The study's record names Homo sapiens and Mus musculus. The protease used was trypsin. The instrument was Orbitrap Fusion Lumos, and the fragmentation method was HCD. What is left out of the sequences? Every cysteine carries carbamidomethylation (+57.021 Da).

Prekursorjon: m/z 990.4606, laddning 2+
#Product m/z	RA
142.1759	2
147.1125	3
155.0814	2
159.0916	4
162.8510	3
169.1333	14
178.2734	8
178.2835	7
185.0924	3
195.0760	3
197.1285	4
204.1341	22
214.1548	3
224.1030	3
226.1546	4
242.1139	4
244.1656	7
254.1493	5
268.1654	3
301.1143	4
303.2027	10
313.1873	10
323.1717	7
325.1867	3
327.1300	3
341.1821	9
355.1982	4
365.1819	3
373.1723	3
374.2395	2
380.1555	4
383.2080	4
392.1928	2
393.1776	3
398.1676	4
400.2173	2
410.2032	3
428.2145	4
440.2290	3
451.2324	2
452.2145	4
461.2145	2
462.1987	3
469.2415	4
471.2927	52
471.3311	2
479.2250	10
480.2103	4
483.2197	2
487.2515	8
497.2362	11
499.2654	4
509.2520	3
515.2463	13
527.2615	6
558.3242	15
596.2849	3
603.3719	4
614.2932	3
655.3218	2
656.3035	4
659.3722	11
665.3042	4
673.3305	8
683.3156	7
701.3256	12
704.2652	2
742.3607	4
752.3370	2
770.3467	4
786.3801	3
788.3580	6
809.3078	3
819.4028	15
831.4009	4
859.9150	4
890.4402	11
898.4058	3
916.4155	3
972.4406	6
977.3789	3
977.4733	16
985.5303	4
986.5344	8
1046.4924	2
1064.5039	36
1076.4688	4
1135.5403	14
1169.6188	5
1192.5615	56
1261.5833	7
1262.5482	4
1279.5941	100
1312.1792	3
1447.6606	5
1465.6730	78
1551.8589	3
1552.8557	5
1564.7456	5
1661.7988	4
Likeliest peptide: SSSGPVWSGASSACTSPAVGK (confidence 0.99)
Chemical formula: C82H130N24O31S
Bond coverage: 18 of 20
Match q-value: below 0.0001
Taxon: Homo sapiens
Precursor neutral mass: 1978.907 Da
Peak labels: 147.1125 -> y1, 155.0814 -> int GP, 159.0916 -> imm. W, 169.1333 -> int PV-28, 185.0924 -> int SP, 197.1285 -> int PV, 204.1341 -> y2, 224.1030 -> int SGP-18, 242.1139 -> int SGP, 254.1493 -> int GPV, 268.1654 -> int PAV, 301.1143 -> b4-18, 303.2027 -> y3, 325.1867 -> int PAVG, 341.1821 -> int SGPV, 355.1982 -> int SPAV, 374.2395 -> y4, 383.2080 -> int PVW, 398.1676 -> b5-18, 440.2290 -> int GPVW, 471.2927 -> y5, 487.2515 -> a6, 497.2362 -> b6-18, 515.2463 -> b6, 527.2615 -> int PVWSG, 558.3242 -> y6, 659.3722 -> y7, 673.3305 -> a7, 683.3156 -> b7-18, 701.3256 -> b7, 770.3467 -> b8-18, 788.3580 -> b8, 819.4028 -> y8, 831.4009 -> y17^2, 859.9150 -> y18^2, 890.4402 -> y9, 898.4058 -> b10-18, 916.4155 -> b10, 977.4733 -> y10, 1046.4924 -> y11-18, 1064.5039 -> y11, 1135.5403 -> y12, 1192.5615 -> y13, 1261.5833 -> y14-18, 1279.5941 -> y14, 1447.6606 -> y15-18, 1465.6730 -> y15, 1564.7456 -> y16, 1661.7988 -> y17